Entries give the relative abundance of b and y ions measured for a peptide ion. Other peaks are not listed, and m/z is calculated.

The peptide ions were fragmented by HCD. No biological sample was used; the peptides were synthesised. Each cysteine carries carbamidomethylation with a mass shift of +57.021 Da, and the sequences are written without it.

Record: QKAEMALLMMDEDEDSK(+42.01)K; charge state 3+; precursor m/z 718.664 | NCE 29
mz 147.113 intensity 150 y1; mz 317.218 intensity 160 y2; mz 328.198 intensity 20 b3; mz 330.163 intensity 30 b6++; mz 386.705 intensity 150 b7++; mz 404.250 intensity 260 y3
mz 443.247 intensity 200 b8++; mz 508.767 intensity 30 b9++; mz 519.277 intensity 240 y4; mz 569.732 intensity 50 y9++; mz 588.281 intensity 110 b5; mz 635.252 intensity 50 y10++
mz 648.320 intensity 240 y5; mz 659.318 intensity 210 b6; mz 763.347 intensity 490 y6; mz 772.402 intensity 639 b7; mz 885.486 intensity 450 b8; mz 892.389 intensity 390 y7
mz 1007.416 intensity 999 y8; mz 1016.527 intensity 240 b9; mz 1138.457 intensity 789 y9; mz 1269.497 intensity 390 y10; mz 1382.581 intensity 40 y11

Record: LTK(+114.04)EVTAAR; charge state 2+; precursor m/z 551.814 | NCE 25
mz 175.119 intensity 120 y1; mz 215.139 intensity 210 b2; mz 246.156 intensity 90 y2; mz 317.193 intensity 130 y3; mz 418.241 intensity 340 y4; mz 444.749 intensity 999 y7++
mz 457.277 intensity 200 b3; mz 495.272 intensity 849 y8++; mz 517.309 intensity 350 y5; mz 586.320 intensity 110 b4; mz 646.352 intensity 719 y6; mz 685.388 intensity 110 b5
mz 888.490 intensity 440 y7; mz 989.537 intensity 90 y8

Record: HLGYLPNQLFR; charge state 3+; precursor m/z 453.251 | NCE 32
mz 175.119 intensity 569 y1; mz 251.150 intensity 519 b2; mz 308.172 intensity 220 b3; mz 322.187 intensity 480 y2; mz 387.716 intensity 190 y6++; mz 435.271 intensity 470 y3
mz 471.235 intensity 979 b4; mz 563.330 intensity 420 y4; mz 584.319 intensity 999 b5; mz 677.373 intensity 549 y5; mz 774.426 intensity 460 y6; mz 795.415 intensity 70 b7

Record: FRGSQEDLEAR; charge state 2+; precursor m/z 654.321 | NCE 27
mz 246.156 intensity 999 y2; mz 488.283 intensity 666 y4; mz 820.358 intensity 666 b7; mz 1062.485 intensity 666 b9

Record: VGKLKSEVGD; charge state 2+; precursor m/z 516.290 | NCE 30
mz 134.045 intensity 559 y1; mz 157.097 intensity 240 b2; mz 191.066 intensity 779 y2; mz 285.192 intensity 180 b3; mz 290.135 intensity 250 y3; mz 371.727 intensity 150 b7++
mz 398.276 intensity 280 b4; mz 421.261 intensity 629 b8++; mz 438.245 intensity 579 y8++; mz 449.771 intensity 529 b9++; mz 466.756 intensity 999 y9++; mz 506.209 intensity 160 y5
mz 526.371 intensity 160 b5; mz 634.304 intensity 330 y6; mz 742.446 intensity 529 b7; mz 747.388 intensity 759 y7; mz 841.514 intensity 460 b8; mz 875.483 intensity 110 y8
mz 898.536 intensity 190 b9; mz 932.505 intensity 360 y9

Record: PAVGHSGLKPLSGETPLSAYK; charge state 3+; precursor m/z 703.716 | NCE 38
mz 147.113 intensity 420 y1; mz 169.097 intensity 999 b2; mz 268.166 intensity 160 b3; mz 303.653 intensity 30 b7++; mz 310.176 intensity 460 y2; mz 325.187 intensity 130 b4
mz 381.213 intensity 240 y3; mz 462.246 intensity 350 b5; mz 468.245 intensity 480 y4; mz 472.769 intensity 30 b10++; mz 549.278 intensity 170 b6; mz 581.329 intensity 50 y5
mz 606.299 intensity 210 b7; mz 631.835 intensity 50 y12++; mz 678.382 intensity 859 y6; mz 716.383 intensity 120 b15++; mz 719.383 intensity 440 b8; mz 779.430 intensity 250 y7
mz 847.478 intensity 230 b9; mz 965.494 intensity 240 y9; mz 1052.526 intensity 579 y10; mz 1165.610 intensity 170 y11; mz 1262.663 intensity 330 y12

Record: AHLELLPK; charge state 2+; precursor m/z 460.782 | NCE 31
mz 147.113 intensity 120 y1; mz 209.103 intensity 699 b2; mz 244.166 intensity 999 y2; mz 322.187 intensity 170 b3; mz 425.263 intensity 290 y7++; mz 451.230 intensity 210 b4
mz 470.334 intensity 50 y4; mz 564.314 intensity 380 b5; mz 599.376 intensity 90 y5; mz 677.398 intensity 180 b6; mz 712.460 intensity 300 y6

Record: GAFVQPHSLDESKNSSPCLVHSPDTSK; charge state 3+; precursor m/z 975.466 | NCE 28
mz 276.134 intensity 916 b3; mz 335.193 intensity 166 y3; mz 375.203 intensity 749 b4; mz 503.261 intensity 333 b5; mz 547.272 intensity 333 y5; mz 620.803 intensity 166 y11++
mz 634.304 intensity 416 y6; mz 771.363 intensity 333 y7; mz 870.432 intensity 83 y8; mz 936.941 intensity 166 y17++; mz 994.455 intensity 83 y18++; mz 1052.516 intensity 83 b10
mz 1094.513 intensity 83 y20++; mz 1163.042 intensity 83 y21++; mz 1181.559 intensity 166 b11; mz 1211.569 intensity 999 y22++; mz 1240.599 intensity 416 y11; mz 1268.591 intensity 166 b12
mz 1295.603 intensity 83 b24++; mz 1327.631 intensity 166 y12

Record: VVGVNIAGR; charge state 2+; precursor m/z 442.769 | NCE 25
mz 199.144 intensity 240 b2; mz 232.140 intensity 20 y2; mz 256.166 intensity 90 b3; mz 303.178 intensity 60 y3; mz 355.234 intensity 20 b4; mz 393.235 intensity 70 y8++
mz 416.262 intensity 40 y4; mz 530.305 intensity 230 y5; mz 629.373 intensity 50 y6; mz 686.394 intensity 999 y7; mz 785.463 intensity 70 y8

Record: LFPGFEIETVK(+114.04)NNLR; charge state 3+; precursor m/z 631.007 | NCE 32
mz 175.119 intensity 260 y1; mz 258.648 intensity 20 y4++; mz 261.160 intensity 420 b2; mz 288.203 intensity 90 y2; mz 379.717 intensity 160 y5++; mz 402.246 intensity 150 y3
mz 429.251 intensity 100 y6++; mz 479.775 intensity 110 y7++; mz 516.289 intensity 839 y4; mz 600.838 intensity 60 y9++; mz 738.894 intensity 90 y11++; mz 758.427 intensity 999 y5
mz 767.405 intensity 90 y12++; mz 815.931 intensity 889 y13++; mz 857.495 intensity 350 y6; mz 958.543 intensity 589 y7; mz 1087.585 intensity 749 y8; mz 1200.670 intensity 310 y9
mz 1329.712 intensity 110 y10; mz 1476.781 intensity 30 y11; mz 1533.802 intensity 50 y12

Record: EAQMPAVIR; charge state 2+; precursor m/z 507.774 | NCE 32
mz 175.119 intensity 120 y1; mz 201.087 intensity 40 b2; mz 278.184 intensity 180 y5++; mz 288.203 intensity 40 y2; mz 329.146 intensity 130 b3; mz 387.271 intensity 40 y3
mz 458.309 intensity 50 y4; mz 555.361 intensity 999 y5; mz 686.402 intensity 270 y6; mz 814.460 intensity 120 y7

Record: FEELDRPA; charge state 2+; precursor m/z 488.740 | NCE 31
mz 187.108 intensity 100 y2; mz 277.118 intensity 330 b2; mz 343.209 intensity 180 y3; mz 406.161 intensity 60 b3; mz 458.236 intensity 200 y4; mz 571.320 intensity 380 y5
mz 700.362 intensity 999 y6; mz 829.405 intensity 310 y7

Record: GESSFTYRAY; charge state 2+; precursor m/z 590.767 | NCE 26
mz 182.081 intensity 140 y1; mz 187.071 intensity 519 b2; mz 253.118 intensity 110 y2; mz 274.103 intensity 180 b3; mz 361.135 intensity 40 b4; mz 409.219 intensity 170 y3
mz 410.703 intensity 110 y6++; mz 464.712 intensity 10 b8++; mz 497.735 intensity 120 y8++; mz 500.230 intensity 20 b9++; mz 508.204 intensity 50 b5; mz 572.283 intensity 430 y4
mz 609.251 intensity 30 b6; mz 673.330 intensity 999 y5; mz 820.399 intensity 679 y6; mz 907.431 intensity 410 y7; mz 928.416 intensity 110 b8; mz 994.463 intensity 659 y8
mz 999.453 intensity 80 b9